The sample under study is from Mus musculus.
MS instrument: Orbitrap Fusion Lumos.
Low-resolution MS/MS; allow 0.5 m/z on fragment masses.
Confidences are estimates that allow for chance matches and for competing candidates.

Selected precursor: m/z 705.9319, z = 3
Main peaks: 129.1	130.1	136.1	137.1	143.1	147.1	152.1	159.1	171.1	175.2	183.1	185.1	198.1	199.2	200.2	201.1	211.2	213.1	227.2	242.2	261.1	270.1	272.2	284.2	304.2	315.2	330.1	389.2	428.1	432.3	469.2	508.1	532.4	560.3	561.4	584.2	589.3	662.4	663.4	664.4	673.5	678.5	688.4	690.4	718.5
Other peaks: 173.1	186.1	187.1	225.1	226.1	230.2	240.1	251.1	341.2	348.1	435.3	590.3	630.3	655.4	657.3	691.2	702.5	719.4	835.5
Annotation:
175.2 → y(1) +R
304.2 → y(2) +E
432.3 → y(3) +Q
561.4 → y(4) +E
690.4 → y(5) +E
171.1 → b(2) +GL
341.2 → b(4) +VA
662.4 → b(7) +AYS
143.1 → a(2)
673.5 → precursor-H3PO4+++
136.1 → Y immonium
691.2 → y(5) M+1
Proposed sequence: GLVAAYSGES[Phospho]DS[Phospho]EEEQER
Confidence: 0.65
Other possibilities: GLVAAYS[Phospho]GESDS[Phospho]EEEQER [0.10]; GLVAAYS[Phospho]GES[Phospho]DSEEEQER [0.10]; GLVAAY[Phospho]SGESDS[Phospho]EEEQER [0.05]
The fragments leave the site open.
From protein: RNA-binding protein 10 (Rbm10, Q99KG3)
Location: 727-744
Protein's organism: Mus musculus
Observed mass: 2114.774 Da